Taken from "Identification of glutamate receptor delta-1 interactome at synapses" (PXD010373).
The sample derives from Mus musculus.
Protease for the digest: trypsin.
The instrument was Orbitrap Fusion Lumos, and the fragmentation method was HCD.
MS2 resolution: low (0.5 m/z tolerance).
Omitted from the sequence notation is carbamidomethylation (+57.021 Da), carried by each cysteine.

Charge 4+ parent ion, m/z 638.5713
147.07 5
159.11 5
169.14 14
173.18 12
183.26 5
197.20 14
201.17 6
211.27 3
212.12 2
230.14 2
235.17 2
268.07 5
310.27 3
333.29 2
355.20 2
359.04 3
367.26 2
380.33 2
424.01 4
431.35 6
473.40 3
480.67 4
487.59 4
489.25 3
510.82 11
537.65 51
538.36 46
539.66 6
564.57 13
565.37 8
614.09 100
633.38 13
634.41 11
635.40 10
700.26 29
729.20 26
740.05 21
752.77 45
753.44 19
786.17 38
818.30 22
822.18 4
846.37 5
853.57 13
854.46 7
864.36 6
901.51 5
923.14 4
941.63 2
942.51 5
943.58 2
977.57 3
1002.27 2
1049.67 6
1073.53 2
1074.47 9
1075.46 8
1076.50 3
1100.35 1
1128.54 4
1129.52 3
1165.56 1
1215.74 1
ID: VPVASPSAHNISSSSGAPDRTNFPR
Confidence in the match: very strong, 99%
PTMs: none
Monoisotopic mass: 2550.2575 Da
Error: -0.6 ppm
Share of listed intensity explained: 44%
Cleavages seen: 6 of 24
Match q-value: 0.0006
Protein: Serine/threonine-protein kinase MARK2 (Mark2, Q05512)
Species: Mus musculus
Residues the ladder does not order: P6-H9, N10-R25
Fragment matches: b11 2+ or y9 2+ = 537.65, y22 3+ = 752.77, y23 3+ = 786.17, y20 3+ = 700.26, y21 3+ = 729.20, y24 3+ = 818.30, y14 2+ or b16 2+ = 740.05, a2 = 169.14, b2 = 197.20, y16 2+ = 853.57, y20 2+ = 1049.67, b9 = 846.37, b10-H2O = 942.51, y22 2+ = 1128.54, b10-H2O 13C = 943.58, b4 = 367.26